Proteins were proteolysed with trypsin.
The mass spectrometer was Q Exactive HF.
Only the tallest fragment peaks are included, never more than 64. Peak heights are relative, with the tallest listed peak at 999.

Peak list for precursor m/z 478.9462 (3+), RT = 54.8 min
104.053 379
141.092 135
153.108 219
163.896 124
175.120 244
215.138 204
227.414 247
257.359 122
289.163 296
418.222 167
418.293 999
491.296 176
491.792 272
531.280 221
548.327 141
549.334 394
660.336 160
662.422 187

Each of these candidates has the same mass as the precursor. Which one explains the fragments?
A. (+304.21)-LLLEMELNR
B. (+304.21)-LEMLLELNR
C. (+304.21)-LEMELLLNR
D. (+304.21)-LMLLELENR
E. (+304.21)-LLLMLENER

Option D, (+304.21)-LMLLELENR. In terms of matched b and y ions, the counts are 4 for A, 4 for B, 3 for C, 7 for D and 3 for E.

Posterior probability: 99%
Peak identities: y1 at 175.120; y2 at 289.163; y4 at 531.280; y5 at 660.336; b1 at 418.293; b2 at 549.334; b3 at 662.422; immonium M at 104.053